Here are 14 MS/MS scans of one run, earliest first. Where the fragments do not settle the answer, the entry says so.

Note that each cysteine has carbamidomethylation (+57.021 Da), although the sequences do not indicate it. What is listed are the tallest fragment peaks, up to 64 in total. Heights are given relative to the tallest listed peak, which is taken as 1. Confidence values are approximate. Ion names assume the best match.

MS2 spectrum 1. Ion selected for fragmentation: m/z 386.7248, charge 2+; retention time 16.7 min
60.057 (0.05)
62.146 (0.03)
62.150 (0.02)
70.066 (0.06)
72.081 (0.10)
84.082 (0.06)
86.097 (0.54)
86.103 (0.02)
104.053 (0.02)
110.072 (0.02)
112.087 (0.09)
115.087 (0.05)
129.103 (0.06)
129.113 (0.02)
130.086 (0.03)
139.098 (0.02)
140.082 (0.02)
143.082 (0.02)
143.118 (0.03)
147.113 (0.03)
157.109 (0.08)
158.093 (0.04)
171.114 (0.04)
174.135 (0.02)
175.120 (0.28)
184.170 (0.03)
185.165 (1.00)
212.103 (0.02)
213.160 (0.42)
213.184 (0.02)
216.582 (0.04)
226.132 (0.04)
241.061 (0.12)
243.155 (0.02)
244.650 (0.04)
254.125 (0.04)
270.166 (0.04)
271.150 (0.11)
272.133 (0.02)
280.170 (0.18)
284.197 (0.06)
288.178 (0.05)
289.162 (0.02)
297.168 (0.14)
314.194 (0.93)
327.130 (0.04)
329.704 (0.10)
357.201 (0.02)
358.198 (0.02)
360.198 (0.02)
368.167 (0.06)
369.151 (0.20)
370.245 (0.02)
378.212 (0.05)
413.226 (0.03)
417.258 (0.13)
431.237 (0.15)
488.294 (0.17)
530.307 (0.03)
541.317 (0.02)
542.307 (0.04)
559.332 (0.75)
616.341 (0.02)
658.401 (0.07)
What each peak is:
84.082 imm K-NH3
112.087 imm R-NH3
115.087 a2+
129.113 imm R
143.082 b2+
157.109 y1-H2O+
158.093 y1-NH3+
175.120 y1+
280.170 y5++
360.198 y3+
378.212 parent-NH3++
413.226 y4-H2O+
431.237 y4+
542.307 y5-NH3+
559.332 y5+
Suggested sequence: AAAKAQGR (confidence 90%)
Precursor error: -0.1 ppm
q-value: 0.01
Neutral mass: 771.435 Da

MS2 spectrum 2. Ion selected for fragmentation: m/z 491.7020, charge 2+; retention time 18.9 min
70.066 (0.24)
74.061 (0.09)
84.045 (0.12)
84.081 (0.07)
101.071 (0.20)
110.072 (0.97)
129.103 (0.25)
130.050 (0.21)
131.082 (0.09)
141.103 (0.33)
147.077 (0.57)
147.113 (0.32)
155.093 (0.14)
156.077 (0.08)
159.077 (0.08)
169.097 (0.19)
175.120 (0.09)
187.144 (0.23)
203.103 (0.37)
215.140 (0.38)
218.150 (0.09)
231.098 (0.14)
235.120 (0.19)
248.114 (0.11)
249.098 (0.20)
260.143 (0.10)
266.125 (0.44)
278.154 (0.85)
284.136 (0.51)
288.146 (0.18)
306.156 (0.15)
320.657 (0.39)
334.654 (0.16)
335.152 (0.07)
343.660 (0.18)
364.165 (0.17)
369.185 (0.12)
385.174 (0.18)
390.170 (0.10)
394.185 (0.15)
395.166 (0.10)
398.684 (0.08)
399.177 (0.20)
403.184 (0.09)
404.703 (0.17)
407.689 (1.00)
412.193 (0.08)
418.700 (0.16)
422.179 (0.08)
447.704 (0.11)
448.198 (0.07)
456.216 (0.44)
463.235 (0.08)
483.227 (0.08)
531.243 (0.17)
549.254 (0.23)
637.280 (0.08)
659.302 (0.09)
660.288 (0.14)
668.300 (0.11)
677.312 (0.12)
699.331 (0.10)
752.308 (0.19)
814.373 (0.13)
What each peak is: nothing assigned
Suggested sequence: no peptide assigned
Neutral mass: 981.389 Da

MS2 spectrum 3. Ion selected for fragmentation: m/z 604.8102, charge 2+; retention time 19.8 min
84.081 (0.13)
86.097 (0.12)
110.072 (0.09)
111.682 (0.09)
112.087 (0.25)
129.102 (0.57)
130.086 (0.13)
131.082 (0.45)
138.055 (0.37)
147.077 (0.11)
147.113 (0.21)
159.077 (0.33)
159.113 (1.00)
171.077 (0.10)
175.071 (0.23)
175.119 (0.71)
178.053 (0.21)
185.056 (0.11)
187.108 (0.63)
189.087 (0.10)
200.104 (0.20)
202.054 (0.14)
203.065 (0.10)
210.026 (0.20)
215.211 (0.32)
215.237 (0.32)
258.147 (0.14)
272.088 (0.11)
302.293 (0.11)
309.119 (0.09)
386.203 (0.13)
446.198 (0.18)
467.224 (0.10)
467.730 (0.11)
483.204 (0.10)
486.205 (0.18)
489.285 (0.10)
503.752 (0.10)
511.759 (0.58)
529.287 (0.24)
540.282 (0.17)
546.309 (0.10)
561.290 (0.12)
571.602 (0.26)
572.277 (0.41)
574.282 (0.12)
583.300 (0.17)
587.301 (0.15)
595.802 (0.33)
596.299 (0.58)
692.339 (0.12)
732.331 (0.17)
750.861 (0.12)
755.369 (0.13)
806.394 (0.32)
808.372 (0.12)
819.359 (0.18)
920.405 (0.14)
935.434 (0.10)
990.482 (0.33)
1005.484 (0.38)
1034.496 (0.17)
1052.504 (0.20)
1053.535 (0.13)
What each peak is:
112.087 imm R-NH3
159.113 a2+
175.119 y1+
187.108 b2+
258.147 b3+
386.203 b4+
467.730 y8-NH3++
489.285 y4+
511.759 y9++
529.287 y5-NH3+
546.309 y5+
561.290 y10++
595.802 parent-H2O++
596.299 parent-NH3++
692.339 y6-NH3+
806.394 y7-NH3+
1005.484 y9-NH3+
1034.496 b10+
Suggested sequence: SVAQNYGTGRR (confidence 95%)
Precursor error: +0.1 ppm
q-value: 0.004
Neutral mass: 1207.606 Da

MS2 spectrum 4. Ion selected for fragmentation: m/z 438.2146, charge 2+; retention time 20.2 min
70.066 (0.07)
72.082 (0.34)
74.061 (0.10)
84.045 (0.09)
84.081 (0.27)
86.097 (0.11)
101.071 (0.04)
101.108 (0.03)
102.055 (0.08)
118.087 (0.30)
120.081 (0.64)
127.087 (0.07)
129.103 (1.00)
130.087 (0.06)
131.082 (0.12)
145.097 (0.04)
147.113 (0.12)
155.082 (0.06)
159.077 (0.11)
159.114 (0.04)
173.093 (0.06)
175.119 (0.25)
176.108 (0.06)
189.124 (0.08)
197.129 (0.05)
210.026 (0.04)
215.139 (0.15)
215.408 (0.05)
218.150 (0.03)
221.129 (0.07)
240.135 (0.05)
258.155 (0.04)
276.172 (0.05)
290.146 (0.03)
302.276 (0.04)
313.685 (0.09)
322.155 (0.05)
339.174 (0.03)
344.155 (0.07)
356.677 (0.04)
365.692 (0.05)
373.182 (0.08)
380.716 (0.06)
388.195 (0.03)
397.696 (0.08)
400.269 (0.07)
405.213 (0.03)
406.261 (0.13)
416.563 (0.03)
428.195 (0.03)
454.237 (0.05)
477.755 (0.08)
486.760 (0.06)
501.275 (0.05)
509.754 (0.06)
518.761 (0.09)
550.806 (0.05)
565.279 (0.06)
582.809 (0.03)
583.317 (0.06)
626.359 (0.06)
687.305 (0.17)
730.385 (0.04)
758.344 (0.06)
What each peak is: nothing assigned
Suggested sequence: unidentified
Neutral mass: 874.415 Da

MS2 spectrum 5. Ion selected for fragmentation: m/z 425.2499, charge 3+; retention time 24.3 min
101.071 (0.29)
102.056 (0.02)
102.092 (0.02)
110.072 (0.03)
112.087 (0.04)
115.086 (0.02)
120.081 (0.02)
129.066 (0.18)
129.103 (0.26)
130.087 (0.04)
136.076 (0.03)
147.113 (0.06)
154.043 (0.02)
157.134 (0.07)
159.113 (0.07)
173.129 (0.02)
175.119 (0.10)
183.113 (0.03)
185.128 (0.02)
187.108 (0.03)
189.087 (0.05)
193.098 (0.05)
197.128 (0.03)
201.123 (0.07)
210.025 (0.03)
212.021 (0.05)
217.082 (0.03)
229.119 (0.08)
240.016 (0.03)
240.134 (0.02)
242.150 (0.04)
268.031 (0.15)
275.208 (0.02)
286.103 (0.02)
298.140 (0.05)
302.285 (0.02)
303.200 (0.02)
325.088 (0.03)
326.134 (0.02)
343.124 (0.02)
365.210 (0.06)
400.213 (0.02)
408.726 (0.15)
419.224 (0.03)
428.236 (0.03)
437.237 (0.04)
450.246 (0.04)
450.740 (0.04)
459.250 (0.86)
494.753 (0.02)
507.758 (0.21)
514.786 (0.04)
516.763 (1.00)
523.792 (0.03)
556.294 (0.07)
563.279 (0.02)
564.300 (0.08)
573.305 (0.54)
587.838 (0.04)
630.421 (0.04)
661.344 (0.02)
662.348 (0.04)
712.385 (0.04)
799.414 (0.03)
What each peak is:
102.056 imm E
129.103 y1-H2O+
130.087 y1-NH3+
147.113 y1+
514.786 y9-H2O++
523.792 y9++
587.838 y10++
630.421 y5+
Suggested sequence: VKEGETLKLEK (confidence 55%)
Neutral mass: 1272.728 Da

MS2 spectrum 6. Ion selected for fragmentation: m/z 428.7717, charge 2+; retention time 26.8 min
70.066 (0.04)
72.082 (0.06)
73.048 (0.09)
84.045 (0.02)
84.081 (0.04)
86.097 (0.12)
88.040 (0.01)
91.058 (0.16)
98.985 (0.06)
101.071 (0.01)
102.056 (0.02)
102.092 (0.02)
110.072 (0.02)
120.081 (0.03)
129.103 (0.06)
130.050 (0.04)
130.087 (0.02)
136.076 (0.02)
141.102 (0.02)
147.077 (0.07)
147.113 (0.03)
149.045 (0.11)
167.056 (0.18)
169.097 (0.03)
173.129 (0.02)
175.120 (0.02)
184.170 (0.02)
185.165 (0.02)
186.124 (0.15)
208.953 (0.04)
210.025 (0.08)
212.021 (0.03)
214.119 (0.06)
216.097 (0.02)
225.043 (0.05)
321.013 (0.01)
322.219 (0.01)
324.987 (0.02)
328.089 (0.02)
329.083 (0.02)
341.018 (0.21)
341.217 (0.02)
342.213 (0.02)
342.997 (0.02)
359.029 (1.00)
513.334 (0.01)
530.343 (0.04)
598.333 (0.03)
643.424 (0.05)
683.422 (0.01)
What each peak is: nothing assigned
Suggested sequence: no confident match
Neutral mass: 855.529 Da

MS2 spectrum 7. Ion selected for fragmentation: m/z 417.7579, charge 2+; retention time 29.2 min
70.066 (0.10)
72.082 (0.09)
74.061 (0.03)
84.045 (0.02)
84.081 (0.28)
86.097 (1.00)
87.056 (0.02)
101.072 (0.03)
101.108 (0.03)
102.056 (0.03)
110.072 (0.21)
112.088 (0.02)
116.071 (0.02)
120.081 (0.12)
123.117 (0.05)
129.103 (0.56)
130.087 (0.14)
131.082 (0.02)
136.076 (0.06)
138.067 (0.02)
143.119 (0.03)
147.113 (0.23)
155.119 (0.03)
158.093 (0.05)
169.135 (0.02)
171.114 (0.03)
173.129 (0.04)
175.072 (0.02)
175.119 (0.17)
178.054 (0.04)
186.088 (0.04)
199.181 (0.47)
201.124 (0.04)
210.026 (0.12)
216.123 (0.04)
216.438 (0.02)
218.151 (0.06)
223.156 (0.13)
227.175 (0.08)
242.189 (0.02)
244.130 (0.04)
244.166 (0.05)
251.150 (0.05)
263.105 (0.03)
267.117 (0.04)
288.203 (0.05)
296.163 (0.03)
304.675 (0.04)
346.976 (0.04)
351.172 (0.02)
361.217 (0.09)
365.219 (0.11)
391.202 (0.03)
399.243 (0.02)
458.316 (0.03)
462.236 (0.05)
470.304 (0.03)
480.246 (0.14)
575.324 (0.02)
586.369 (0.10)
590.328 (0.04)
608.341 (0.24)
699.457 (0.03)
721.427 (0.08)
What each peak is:
84.081 imm K-NH3
86.097 imm L/I
101.108 imm K
120.081 imm F
129.103 y1-H2O+
130.087 y1-NH3+
147.113 y1+
199.181 a2+
201.124 y2-NH3+
218.151 y2+
227.175 b2+
242.189 int LK
244.130 int KD
263.105 int DF
296.163 y5-NH3++
304.675 y5++
361.217 y6++
365.219 y3+
462.236 y4-H2O+
470.304 b4+
480.246 y4+
590.328 y5-H2O+
608.341 y5+
721.427 y6+
Suggested sequence: LLKDFAK (confidence 95%)
Precursor error: +0.2 ppm
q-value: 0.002
Neutral mass: 833.501 Da

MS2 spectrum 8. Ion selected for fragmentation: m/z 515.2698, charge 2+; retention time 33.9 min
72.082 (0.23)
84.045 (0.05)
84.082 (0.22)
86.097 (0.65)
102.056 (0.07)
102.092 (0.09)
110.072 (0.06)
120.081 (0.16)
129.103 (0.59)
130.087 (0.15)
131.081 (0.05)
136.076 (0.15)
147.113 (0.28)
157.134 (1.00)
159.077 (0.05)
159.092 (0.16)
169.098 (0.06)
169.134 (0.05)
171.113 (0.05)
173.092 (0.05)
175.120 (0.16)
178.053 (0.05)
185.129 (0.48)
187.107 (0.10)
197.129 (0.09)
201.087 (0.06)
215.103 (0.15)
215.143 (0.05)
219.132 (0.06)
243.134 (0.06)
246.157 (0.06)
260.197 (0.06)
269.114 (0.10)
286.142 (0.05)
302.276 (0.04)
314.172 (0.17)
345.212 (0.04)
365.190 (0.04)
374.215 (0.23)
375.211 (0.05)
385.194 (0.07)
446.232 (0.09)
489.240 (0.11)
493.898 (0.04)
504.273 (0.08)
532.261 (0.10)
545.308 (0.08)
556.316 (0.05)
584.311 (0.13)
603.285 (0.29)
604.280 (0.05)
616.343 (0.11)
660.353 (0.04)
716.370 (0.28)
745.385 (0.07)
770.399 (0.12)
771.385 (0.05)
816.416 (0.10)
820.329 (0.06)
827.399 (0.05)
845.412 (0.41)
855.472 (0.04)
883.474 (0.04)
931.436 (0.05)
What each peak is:
84.045 imm E-H2O
86.097 imm L/I
102.056 imm E
157.134 a2+
175.120 y1+
185.129 b2+
246.157 y2+
314.172 b3+
446.232 y4+
584.311 b6+
716.370 y7+
827.399 y8-H2O+
845.412 y8+
Suggested sequence: LAEAQAEAAR (confidence 55%)
Neutral mass: 1028.525 Da

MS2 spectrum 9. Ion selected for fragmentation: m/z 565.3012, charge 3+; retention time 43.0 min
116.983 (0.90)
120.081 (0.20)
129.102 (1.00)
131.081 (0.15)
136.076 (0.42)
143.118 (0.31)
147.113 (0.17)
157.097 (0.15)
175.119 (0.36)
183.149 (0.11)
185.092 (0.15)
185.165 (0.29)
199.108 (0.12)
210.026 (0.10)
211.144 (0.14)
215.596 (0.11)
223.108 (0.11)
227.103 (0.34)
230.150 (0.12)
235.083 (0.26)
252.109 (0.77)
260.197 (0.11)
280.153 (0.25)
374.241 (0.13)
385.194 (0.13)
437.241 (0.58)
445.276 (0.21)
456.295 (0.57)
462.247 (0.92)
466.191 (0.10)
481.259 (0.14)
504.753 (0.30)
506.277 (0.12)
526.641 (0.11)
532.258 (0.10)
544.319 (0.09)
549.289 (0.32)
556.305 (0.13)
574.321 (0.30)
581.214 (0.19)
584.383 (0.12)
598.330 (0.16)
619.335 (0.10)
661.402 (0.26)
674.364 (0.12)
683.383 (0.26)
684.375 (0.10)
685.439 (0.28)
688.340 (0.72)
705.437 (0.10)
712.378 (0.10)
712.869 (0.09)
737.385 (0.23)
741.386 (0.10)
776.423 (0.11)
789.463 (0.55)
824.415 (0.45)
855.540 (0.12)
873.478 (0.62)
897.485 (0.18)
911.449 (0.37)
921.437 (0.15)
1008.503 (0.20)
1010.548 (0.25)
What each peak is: nothing assigned
Suggested sequence: unknown
Neutral mass: 1692.882 Da

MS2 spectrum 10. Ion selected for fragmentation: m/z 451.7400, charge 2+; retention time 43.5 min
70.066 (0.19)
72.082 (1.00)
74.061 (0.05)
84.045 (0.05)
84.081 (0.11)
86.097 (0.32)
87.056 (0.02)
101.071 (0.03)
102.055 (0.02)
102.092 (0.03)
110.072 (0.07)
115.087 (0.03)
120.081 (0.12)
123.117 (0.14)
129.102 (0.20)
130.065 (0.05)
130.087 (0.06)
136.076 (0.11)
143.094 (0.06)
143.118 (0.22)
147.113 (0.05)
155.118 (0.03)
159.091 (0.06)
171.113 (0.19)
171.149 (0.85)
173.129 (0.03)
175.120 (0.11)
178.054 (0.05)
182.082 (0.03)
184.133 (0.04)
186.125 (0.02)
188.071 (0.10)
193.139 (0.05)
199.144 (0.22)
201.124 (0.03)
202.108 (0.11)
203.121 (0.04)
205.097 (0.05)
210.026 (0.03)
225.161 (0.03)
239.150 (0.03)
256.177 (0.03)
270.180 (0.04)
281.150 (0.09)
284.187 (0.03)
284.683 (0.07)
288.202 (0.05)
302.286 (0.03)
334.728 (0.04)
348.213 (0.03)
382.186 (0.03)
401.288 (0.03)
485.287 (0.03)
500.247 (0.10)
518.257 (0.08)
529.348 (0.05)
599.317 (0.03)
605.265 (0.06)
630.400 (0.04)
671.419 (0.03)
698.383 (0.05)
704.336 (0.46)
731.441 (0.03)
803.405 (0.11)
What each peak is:
72.082 imm V
84.045 imm E-H2O
102.055 imm E
159.091 imm W
171.149 a2+
199.144 b2+
205.097 y1+
256.177 int VR
500.247 int VRED
605.265 y4+
698.383 b6+
704.336 y5+
803.405 y6+
Suggested sequence: VVVREDW (confidence 50%)
Neutral mass: 901.465 Da

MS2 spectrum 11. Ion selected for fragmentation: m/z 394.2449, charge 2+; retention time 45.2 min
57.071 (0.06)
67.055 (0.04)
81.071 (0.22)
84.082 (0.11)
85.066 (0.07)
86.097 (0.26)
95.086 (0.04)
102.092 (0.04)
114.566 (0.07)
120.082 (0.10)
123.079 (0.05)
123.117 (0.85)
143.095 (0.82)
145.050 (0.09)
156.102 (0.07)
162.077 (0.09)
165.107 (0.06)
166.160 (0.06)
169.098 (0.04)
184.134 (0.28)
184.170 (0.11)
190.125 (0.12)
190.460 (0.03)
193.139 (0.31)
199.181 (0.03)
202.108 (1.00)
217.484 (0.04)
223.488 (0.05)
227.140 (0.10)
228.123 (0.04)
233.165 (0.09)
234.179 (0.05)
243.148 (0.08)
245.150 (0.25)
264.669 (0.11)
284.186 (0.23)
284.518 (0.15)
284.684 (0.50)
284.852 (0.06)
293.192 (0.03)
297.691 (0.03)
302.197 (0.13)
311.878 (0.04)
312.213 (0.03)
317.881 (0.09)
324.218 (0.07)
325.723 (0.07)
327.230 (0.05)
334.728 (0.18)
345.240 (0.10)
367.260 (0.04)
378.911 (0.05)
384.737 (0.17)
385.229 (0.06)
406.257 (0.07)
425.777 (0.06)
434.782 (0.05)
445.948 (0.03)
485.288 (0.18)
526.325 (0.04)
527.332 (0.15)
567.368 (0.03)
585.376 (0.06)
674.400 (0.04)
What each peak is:
86.097 imm L/I
120.082 imm F
233.165 a2+
243.148 b2-H2O+
527.332 y5+
674.400 y6+
Suggested sequence: IFGPVVR (confidence 35%)
Neutral mass: 786.475 Da

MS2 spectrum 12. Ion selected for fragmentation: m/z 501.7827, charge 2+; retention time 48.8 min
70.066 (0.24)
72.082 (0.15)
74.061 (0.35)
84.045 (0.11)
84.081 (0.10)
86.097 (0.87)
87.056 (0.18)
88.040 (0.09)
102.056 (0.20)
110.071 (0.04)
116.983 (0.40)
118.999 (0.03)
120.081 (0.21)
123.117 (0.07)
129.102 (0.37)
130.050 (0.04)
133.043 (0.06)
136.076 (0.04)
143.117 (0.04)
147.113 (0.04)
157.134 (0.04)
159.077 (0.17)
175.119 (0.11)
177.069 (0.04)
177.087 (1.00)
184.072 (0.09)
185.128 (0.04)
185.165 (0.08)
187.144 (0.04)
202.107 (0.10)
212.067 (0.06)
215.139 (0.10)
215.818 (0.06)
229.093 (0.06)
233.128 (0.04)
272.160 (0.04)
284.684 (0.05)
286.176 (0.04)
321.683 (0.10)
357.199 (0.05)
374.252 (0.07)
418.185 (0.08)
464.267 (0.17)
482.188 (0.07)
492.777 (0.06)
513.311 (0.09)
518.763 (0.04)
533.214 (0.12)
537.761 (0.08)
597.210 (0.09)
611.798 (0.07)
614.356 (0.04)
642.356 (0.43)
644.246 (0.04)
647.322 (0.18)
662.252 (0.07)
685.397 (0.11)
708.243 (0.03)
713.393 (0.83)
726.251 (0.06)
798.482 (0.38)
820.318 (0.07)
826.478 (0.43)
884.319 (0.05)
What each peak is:
72.082 imm V
74.061 imm T
84.045 imm E-H2O
86.097 imm L/I
102.056 imm E
157.134 int AI-CO
159.077 y2-H2O+
177.087 y2+
185.128 int AI
187.144 int IT-CO
215.139 int IT
272.160 y3-H2O+
286.176 int AIT
321.683 b6++
357.199 b7++
464.267 b9++
492.777 parent-H2O++
513.311 b5+
642.356 b6+
685.397 a7+
713.393 b7+
798.482 a8+
826.478 b8+
Suggested sequence: RGLSVEAITG (confidence 65%)
Neutral mass: 1001.551 Da

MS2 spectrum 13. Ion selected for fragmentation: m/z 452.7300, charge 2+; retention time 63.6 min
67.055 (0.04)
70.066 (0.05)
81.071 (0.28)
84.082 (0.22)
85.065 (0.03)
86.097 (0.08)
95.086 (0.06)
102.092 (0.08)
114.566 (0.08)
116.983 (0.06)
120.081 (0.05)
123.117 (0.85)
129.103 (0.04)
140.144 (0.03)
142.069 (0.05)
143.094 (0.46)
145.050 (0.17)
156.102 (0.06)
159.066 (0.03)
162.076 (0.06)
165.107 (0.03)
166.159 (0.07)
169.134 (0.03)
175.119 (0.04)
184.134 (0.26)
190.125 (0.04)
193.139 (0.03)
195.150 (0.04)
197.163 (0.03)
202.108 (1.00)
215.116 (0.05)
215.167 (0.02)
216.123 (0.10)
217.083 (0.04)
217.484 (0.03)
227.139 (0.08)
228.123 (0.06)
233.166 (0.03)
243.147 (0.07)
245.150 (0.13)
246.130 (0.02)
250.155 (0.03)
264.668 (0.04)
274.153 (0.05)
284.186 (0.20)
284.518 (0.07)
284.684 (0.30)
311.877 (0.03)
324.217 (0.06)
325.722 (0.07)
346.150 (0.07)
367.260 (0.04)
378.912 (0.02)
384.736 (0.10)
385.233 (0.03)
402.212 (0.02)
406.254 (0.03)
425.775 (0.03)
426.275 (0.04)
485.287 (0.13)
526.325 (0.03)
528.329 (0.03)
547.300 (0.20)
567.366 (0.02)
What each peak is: nothing assigned
Suggested sequence: unknown
Neutral mass: 903.445 Da

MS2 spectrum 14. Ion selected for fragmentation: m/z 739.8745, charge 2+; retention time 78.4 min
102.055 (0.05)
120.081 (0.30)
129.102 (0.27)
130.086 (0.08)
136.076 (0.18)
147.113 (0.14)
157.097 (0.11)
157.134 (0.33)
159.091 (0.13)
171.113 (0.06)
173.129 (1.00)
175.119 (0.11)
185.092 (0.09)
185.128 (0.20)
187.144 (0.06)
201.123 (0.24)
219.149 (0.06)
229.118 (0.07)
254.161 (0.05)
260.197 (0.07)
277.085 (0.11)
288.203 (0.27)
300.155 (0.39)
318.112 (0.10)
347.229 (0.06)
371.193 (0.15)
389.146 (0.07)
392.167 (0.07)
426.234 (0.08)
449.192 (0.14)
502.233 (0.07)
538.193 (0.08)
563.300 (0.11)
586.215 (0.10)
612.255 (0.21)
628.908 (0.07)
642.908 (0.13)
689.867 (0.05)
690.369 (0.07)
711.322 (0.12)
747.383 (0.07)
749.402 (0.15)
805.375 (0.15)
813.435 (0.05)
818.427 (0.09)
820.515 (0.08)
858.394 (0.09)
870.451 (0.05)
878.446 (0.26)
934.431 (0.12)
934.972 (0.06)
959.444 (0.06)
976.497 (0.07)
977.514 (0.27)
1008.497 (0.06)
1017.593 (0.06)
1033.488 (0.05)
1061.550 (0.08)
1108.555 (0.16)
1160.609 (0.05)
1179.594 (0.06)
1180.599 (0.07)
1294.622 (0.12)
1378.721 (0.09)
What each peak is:
102.055 imm E
129.102 y1-H2O+
130.086 y1-NH3+
147.113 y1+
157.134 a2+
185.128 b2+
260.197 y2+
300.155 b3+
318.112 int DAM
347.229 y3+
371.193 b4+
502.233 b5+
563.300 y5+
749.402 y7+
878.446 y8+
977.514 y9+
1108.555 y10+
1179.594 y11+
1180.599 y11+ iso1
1294.622 y12+
Suggested sequence: ALDAMVESVTDSLK (confidence 99%)
Precursor error: +0.7 ppm
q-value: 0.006
Neutral mass: 1477.734 Da

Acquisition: The digestion used trypsin. MS2 spectra: HCD, acquired on Q Exactive HF-X.